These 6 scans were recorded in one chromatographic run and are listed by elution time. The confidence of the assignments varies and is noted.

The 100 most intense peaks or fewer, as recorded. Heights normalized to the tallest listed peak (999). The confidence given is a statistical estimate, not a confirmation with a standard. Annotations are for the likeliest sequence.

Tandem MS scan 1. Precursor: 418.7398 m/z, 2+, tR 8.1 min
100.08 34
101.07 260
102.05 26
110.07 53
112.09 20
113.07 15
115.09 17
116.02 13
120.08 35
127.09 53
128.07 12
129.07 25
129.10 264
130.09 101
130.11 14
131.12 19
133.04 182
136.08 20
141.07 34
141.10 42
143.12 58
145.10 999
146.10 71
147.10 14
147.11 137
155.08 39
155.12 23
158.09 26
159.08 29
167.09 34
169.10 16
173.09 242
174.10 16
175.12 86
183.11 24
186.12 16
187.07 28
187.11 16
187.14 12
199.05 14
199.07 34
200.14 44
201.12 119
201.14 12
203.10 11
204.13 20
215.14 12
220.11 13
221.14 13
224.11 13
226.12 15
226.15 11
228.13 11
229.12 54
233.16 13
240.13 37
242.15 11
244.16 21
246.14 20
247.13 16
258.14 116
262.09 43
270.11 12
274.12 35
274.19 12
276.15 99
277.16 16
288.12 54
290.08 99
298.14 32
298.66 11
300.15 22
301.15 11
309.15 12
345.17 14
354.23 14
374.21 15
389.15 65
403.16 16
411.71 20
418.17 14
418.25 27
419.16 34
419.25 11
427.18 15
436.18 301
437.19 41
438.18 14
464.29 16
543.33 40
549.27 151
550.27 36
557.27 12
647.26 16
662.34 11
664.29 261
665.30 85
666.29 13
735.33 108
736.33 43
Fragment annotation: none
Shortlist: unidentified
Part of the spectrum fits: TADIC[+57.0215]EK (2+), giving 147.11 y1, 173.09 b2, 276.15 y2, 288.12 b3, 436.18 y3, 549.27 y4, 664.29 y5, 735.33 y6

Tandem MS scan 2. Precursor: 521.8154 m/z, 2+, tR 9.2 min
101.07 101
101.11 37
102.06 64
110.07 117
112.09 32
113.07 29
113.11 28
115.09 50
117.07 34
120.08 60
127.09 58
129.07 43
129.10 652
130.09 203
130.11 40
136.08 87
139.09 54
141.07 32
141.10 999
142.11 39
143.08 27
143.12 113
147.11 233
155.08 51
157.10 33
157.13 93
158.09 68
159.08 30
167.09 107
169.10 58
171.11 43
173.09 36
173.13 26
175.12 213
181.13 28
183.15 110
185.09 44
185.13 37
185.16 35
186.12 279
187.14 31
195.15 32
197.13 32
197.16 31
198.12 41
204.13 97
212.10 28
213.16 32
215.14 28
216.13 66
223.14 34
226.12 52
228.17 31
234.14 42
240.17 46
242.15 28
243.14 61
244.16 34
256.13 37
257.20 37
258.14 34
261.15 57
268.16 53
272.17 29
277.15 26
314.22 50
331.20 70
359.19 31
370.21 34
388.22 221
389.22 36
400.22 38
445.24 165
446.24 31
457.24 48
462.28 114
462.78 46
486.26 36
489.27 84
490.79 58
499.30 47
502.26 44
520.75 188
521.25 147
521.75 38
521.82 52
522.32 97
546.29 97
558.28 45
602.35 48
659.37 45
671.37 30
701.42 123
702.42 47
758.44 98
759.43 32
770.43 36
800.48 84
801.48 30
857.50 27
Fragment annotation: 129.10 y1-H2O, 147.11 y1, 388.22 y4, 130.09 y1-NH3, 445.24 y5, 216.13 y2-H2O, 234.14 y2, 130.11 y1-H2O isotope, 101.11 a1, 389.22 y4 isotope, 370.21 y4-H2O, 228.17 b2, 446.24 y5 isotope
Shortlist: {"KVLVASGPGSK": "95%"}
Formula: C46H83N13O14
Bonds covered: 5 of 10

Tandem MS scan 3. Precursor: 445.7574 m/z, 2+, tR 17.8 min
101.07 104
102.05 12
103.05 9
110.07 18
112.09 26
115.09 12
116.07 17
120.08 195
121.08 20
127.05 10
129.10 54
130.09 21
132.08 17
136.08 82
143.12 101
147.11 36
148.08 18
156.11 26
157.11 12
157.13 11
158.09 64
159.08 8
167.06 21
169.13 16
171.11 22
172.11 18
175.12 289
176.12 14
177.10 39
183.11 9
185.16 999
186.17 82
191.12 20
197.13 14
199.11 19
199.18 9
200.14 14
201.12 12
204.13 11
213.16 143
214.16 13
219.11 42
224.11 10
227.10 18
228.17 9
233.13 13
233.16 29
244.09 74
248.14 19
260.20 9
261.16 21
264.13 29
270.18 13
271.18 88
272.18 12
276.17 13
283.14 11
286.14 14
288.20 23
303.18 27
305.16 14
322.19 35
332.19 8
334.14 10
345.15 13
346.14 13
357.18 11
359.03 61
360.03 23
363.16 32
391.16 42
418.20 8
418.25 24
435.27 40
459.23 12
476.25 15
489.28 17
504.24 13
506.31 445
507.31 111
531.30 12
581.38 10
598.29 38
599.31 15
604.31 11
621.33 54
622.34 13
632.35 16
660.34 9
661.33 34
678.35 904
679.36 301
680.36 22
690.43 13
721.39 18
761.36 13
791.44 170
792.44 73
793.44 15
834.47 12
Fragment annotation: 185.16 a2, 678.35 y6, 506.31 y4, 679.36 y6 isotope, 175.12 y1, 120.08 immonium F, 791.44 y7, 213.16 b2, 507.31 y4 isotope, 143.12 int IG-CO, 271.18 y2-NH3, 186.17 a2 isotope, 244.09 int GDA, 792.44 y7 isotope, 158.09 y1-NH3, 621.33 y5, 391.16 int GDAF, 219.11 int AF, 435.27 y3, 661.33 y6-NH3, 112.09 immonium R-NH3, 288.20 y2, 680.36 y6 2nd isotope, 171.11 int IG, 121.08 immonium F isotope, 191.12 int AF-CO, 489.28 y4-NH3, 793.44 y7 2nd isotope, 286.14 int IGD, 176.12 y1 isotope, 270.18 b3, 622.34 y5 isotope, 214.16 b2 isotope, 157.11 y1-H2O, 272.18 y2-NH3 isotope, 604.31 y5-NH3, 357.18 int IGDA, 334.14 int DAF, 660.34 y6-H2O, 332.19 int AFL
Shortlist: {"VIGDAFLR": "98%"}
Formula: C41H67N11O11
Bonds covered: 7 of 7

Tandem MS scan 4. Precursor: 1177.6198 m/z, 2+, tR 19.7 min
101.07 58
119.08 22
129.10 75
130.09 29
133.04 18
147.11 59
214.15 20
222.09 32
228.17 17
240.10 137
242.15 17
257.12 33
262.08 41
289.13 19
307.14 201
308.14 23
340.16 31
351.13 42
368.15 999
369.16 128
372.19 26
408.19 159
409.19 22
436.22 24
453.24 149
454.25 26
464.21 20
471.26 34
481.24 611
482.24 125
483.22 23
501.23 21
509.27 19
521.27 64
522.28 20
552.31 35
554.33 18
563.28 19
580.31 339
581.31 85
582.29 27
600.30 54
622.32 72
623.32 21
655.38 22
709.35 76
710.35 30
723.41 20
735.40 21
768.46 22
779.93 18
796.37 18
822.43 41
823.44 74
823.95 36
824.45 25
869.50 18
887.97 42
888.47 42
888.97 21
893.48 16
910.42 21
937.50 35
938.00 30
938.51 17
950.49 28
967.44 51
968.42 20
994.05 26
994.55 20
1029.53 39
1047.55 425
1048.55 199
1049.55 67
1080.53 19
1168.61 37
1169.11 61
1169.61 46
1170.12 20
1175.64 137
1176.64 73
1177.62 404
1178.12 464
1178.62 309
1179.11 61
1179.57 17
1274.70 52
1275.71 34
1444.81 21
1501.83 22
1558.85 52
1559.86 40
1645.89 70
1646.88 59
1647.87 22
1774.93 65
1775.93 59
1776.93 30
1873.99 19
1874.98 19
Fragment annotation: none
Shortlist: none found

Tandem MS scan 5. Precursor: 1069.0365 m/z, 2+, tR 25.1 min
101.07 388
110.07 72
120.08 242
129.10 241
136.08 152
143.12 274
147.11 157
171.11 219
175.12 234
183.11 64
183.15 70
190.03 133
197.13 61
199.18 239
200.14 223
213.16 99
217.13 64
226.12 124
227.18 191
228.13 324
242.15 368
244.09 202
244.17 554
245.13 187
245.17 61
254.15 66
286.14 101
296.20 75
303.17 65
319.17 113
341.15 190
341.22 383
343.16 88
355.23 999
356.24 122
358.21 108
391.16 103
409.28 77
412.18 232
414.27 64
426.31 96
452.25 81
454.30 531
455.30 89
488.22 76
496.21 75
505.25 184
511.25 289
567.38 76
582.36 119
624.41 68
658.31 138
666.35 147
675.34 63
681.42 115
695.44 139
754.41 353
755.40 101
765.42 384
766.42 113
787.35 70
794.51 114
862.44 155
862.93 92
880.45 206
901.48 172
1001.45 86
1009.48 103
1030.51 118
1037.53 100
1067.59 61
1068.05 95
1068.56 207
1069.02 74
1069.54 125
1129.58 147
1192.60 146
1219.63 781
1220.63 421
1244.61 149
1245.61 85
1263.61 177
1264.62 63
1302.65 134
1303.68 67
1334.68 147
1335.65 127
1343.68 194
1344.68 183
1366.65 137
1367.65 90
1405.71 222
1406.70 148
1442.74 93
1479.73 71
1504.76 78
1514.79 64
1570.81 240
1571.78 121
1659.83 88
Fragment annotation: none
Shortlist: no confident match
Part of the spectrum fits: IIQVIGAVVDVEFPQDAVPK (2+), giving 147.11 y1, 227.18 b2, 244.17 y2, 355.23 b3, 414.27 y4, 454.30 b4, 567.38 b5, 624.41 b6, 695.44 b7, 754.41 y7, 794.51 b8, 901.48 y8, 1129.58 y10, 1244.61 y11, 1343.68 y12, 1570.81 y15

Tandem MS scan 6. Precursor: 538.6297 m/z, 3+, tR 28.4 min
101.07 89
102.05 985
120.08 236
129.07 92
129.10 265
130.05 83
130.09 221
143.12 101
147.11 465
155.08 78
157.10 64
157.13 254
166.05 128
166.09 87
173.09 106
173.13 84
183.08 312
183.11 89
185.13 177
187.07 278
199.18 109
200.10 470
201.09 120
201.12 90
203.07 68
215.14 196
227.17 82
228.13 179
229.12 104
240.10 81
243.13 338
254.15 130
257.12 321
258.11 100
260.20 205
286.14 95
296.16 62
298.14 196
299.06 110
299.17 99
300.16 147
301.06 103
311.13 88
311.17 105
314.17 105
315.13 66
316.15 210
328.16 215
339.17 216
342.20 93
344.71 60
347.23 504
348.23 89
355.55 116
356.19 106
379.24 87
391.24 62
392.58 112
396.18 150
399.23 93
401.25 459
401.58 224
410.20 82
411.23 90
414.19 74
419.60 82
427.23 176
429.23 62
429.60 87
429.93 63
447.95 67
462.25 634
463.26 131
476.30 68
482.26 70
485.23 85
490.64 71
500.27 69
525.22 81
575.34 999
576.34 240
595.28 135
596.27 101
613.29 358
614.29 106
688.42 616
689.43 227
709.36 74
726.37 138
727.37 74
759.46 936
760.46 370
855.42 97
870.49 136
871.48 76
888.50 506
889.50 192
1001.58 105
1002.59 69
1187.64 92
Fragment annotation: none
Shortlist: unknown

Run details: Peptides were produced with trypsin as the protease. Fragmentation by HCD; spectra measured on Q Exactive HF.